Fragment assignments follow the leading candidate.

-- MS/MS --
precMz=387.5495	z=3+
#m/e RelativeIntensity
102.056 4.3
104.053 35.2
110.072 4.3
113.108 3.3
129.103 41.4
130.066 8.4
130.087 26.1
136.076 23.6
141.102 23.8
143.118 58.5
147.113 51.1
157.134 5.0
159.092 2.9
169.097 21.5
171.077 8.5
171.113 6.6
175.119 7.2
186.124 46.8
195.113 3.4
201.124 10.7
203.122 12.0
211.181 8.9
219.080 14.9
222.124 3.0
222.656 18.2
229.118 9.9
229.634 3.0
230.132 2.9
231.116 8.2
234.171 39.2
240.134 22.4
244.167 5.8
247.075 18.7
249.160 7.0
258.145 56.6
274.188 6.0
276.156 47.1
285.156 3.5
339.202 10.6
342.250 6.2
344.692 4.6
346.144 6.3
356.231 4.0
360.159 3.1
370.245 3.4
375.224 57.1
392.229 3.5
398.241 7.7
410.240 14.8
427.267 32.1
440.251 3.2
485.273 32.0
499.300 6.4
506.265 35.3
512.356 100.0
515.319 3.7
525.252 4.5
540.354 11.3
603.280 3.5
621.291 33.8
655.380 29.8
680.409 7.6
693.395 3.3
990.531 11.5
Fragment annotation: 147.113 -> y1 +K; 276.156 -> y2 +E; 375.224 -> y3 +V; 506.265 -> y4 +M; 621.291 -> y5 +D; 990.531 -> y8 +K[Carbamidomethyl]AL; 171.113 -> b2 +GI; 356.231 -> b3 +K[Carbamidomethyl]; 427.267 -> b4 +A; 540.354 -> b5 +L; 655.380 -> b6 +D; 129.103 -> y1-H2O; 130.087 -> y1-NH3; 258.145 -> y2-H2O; 603.280 -> y5-H2O; 339.202 -> b3-NH3; 410.240 -> b4-NH3; 143.118 -> a2; 512.356 -> a5; 201.124 -> int(LD-CO); 203.122 -> int(MV-CO); 219.080 -> int(DM-CO); 229.118 -> int(LD); 231.116 -> int(MV); 247.075 -> int(DM); 346.144 -> int(DMV); 360.159 -> int(LDM); 370.245 -> int(IK[Carbamidomethyl]A); 485.273 -> int(K[Carbamidomethyl]ALD); 102.056 -> immonium E; 104.053 -> immonium M
First choice: GIK[Carbamidomethyl]ALDMVEK (confidence 90%)
Molecular formula: C50H89N13O16S
Theoretical neutral mass: 1159.6271 Da
Mass error: -0.4 ppm
Matched intensity: 71%
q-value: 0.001
Protein match: Sodium stibogluconate resistance protein (Tb07.27E10.660, Q57ZF5)
Location: 450-459
Species: Trypanosoma brucei
Neutral mass: 1159.627 Da

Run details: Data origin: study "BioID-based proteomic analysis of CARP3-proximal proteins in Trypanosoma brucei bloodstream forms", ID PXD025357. The sample was obtained from Trypanosoma brucei. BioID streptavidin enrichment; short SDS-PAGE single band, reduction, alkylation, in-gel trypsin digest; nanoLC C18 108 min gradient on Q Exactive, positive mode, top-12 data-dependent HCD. Conditions of this sample: material: cells; time: bloodstream form. Enzyme used for proteolysis: trypsin. Spectra from Q Exactive. These are deconvoluted peaks, so an ion of higher charge, the precursor included, can appear at its 1+ m/z.